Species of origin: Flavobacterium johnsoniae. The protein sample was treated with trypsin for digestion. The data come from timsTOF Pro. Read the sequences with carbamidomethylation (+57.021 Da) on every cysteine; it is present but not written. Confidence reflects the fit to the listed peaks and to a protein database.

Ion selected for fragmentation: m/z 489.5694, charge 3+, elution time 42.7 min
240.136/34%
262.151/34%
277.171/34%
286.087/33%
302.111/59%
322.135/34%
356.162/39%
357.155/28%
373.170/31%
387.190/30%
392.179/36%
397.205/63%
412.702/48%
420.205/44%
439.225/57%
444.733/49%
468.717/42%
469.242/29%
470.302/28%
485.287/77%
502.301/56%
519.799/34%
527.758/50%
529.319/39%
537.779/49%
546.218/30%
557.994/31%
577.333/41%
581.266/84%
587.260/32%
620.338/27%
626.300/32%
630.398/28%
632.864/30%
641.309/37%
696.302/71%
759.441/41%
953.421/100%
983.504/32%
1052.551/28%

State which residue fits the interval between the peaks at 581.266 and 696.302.
A gap of 115.036 fits aspartate (D), residue mass 115.027.

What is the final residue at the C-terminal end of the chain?
That is arginine (R).

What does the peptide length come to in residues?
It contains 12 residues.

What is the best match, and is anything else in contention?
WDLVEKDTMSSR
Reliability: firm

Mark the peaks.
262.15 y2, 581.27 y5, 696.30 y6, 412.70 y7 2+, 953.42 y8, 302.11 b2, 468.72 y8-NH3 2+, 373.17 internal EKD